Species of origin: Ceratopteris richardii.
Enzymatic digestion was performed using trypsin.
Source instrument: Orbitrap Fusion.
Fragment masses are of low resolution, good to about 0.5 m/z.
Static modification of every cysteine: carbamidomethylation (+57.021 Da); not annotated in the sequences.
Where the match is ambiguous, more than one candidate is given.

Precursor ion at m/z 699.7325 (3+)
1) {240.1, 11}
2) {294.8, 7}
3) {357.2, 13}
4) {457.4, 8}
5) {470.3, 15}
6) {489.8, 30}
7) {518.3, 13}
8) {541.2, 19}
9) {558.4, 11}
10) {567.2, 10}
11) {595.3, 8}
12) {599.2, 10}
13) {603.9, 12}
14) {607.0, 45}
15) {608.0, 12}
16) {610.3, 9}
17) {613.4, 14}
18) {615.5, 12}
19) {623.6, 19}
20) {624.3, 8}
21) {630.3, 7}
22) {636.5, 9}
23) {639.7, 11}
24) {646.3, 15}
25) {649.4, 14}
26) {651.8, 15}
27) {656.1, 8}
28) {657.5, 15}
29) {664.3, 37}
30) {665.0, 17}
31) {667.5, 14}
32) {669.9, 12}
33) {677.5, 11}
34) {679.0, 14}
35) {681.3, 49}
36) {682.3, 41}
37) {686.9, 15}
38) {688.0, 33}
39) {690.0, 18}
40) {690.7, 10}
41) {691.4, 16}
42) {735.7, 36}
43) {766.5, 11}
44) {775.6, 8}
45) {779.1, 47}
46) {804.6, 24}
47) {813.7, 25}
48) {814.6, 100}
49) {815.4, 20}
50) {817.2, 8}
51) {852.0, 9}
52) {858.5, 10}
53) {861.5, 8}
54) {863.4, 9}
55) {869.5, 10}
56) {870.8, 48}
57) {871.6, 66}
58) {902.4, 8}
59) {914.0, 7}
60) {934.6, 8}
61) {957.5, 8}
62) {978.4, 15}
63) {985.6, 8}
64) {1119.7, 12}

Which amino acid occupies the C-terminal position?
Arginine, written R.

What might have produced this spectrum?
[Acetyl]-TNVLASAAVLHPPGKPLVDR 99%

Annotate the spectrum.
240.1 -> b2-H2O, 357.2 -> b3, 470.3 -> b4, 489.8 -> y9(2+), 541.2 -> b5, 558.4 -> y10(2+), 599.2 -> y5, 657.5 -> b13(2+), 664.3 -> y12(2+), 681.3 -> b7-H2O, 735.7 -> y14(2+), 766.5 -> y7-H2O, 779.1 -> y15(2+), 814.6 -> y16(2+), 863.4 -> y8-H2O, 869.5 -> b9, 870.8 -> y17(2+), 978.4 -> y9, 1119.7 -> b11

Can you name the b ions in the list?
b3, b4, b5, b9, b11 and b13.

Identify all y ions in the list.
y5, y9, y10, y12, y14, y15, y16 and y17.

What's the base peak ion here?
What appears at m/z 814.6 is y16(2+), namely the last 16 residues (ASAAVLHPPGKPLVDR), charge 2+.